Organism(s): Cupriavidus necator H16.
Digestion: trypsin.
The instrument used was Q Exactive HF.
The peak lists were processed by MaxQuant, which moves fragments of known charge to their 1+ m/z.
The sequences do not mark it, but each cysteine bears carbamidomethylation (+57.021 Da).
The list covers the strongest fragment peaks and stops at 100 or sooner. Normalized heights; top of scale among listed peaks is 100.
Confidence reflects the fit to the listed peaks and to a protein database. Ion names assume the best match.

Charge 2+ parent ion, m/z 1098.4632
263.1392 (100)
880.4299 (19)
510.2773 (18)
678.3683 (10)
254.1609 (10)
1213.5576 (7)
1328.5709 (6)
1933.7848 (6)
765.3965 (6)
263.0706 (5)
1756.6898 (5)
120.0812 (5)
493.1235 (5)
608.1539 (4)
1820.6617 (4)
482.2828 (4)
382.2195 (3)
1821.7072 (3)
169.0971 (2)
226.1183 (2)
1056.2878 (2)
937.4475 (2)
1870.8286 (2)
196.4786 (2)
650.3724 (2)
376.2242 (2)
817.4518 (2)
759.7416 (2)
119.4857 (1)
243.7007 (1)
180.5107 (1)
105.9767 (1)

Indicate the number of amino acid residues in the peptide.
It has 19 residues.

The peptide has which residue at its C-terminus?
F, phenylalanine.

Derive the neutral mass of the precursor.
Neutral mass = 2 × (m/z − 1.00728) = 2194.912 Da.

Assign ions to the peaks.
{"y(2)": 263.1392, "y(3)": 376.2242, "b(2)": 254.1609, "b(3)": 382.2195, "b(4)": 510.2773, "b(6)": 678.3683, "b(7)": 765.3965, "b(8)": 880.4299, "b(9)": 937.4475, "b(11)": 1213.5576, "b(17)": 1933.7848, "a(4)": 482.2828, "a(6)": 650.3724, "int PA": 169.0971, "int PQ": 226.1183, "int DM[Oxidation]": 263.0706, "int DM[Oxidation]DD": 493.1235, "immonium F": 120.0812}

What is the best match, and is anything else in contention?
RPQQPASN[Deamidated]GFEDM[Oxidation]DDDIPF
Confidence in the match: 0.99

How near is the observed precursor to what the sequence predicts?
The mass error is +0.2 ppm, as the calculated m/z is 1098.4629.